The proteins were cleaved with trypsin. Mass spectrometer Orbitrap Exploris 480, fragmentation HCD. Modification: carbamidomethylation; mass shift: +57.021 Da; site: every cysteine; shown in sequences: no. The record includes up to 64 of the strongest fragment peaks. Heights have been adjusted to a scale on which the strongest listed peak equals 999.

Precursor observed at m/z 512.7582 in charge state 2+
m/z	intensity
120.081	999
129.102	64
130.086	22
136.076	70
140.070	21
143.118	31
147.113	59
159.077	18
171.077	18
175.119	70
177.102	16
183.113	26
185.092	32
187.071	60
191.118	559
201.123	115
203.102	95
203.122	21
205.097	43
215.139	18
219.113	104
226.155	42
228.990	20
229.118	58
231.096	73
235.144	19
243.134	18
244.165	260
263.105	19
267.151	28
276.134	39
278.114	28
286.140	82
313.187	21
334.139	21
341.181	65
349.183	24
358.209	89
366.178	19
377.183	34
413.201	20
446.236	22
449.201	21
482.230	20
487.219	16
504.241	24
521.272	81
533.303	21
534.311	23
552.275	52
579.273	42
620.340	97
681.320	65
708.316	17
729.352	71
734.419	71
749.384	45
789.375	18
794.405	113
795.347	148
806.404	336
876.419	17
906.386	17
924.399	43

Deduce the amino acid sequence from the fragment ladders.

With a charge of 2+, the precursor at m/z 512.7582 amounts to 1023.502 Da as a neutral molecule.

The y-ion series, read from the C-terminus, with a start of 19.018 (water plus a proton):
y1 147.113: +128.095 = K
y2 244.165: +97.052 = P
y3 358.209: +114.044 = N
y4 521.272: +163.063 = Y
y5 620.340: +99.068 = V
y6 749.384: +129.044 = E
y7 806.404: +57.020 = G
Subtracting the last y ion from MH+: 218.11 = possibly A + F (order not shown)

b ladder, starting at 1.007 for a proton, read from the N-terminus:
b2 219.113: +218.106 = possibly A + F (order not shown)
b3 276.134: +57.021 = G
b5 504.241: +228.107 = possibly D + L/I, or E + V, or M + P (order not shown)

These singly charged ions give only part of the sequence: [218.106 Da]GEVYNPK.

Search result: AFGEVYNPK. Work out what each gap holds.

AF accounts for the 218.106 gap (calc. 218.106).
Whole peptide: calculated 1023.503 Da, measured 1023.502.

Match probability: 99%
Peaks accounted for:
120.08 → Imm-F
129.10 → y1-H2O
130.09 → y1-NH3
136.08 → Imm-Y
147.11 → y1
159.08 → GE-CO internal
177.10 → FG-CO internal
187.07 → GE internal
191.12 → a2
201.12 → EV-CO internal
205.10 → FG internal
219.11 → b2
226.16 → y2-H2O
229.12 → EV internal
244.17 → y2
276.13 → b3
278.11 → YN internal
286.14 → GEV internal
334.14 → FGE internal
341.18 → y3-NH3
358.21 → y3
377.18 → VYN internal
449.20 → GEVY internal
504.24 → b5
521.27 → y4
620.34 → y5
749.38 → y6
789.38 → y7-NH3
806.40 → y7